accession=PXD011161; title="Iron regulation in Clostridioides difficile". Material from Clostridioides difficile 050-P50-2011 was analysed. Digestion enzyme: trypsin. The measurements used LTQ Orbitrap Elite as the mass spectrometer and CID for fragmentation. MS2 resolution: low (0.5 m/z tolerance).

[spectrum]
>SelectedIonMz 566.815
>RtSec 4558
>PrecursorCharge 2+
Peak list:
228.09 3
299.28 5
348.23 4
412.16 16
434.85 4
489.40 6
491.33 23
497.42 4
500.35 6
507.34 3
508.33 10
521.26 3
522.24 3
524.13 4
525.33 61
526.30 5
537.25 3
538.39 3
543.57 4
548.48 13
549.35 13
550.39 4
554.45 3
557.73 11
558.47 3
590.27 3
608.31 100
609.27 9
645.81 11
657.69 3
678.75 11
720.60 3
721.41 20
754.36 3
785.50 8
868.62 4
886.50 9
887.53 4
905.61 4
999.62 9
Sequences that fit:
1. NIALLPYTLD [0.99]
Formula: C53H85N11O16 | Calculated mass: 1131.6176 Da | Matched intensity: 69% | Bond coverage: 7 of 9 | Protein: Small ribosomal subunit protein bS18 (rpsR, Q181R4) | Position in protein: 66-75 | Precursor neutral mass: 1131.615 Da
Annotated peaks: b2 at 228.09, b3 at 299.28, y3 at 348.23, b4 at 412.16, a5 at 497.42, b5-H2O at 507.34, b5-NH3 at 508.33, b5 at 525.33, b5 13C at 526.30, prec-H2O++ at 557.73, y5-H2O at 590.27, y5 at 608.31, y5 13C at 609.27, y6 at 721.41, b7 at 785.50, b8-H2O at 868.62, b8 at 886.50, y8 at 905.61, b9 at 999.62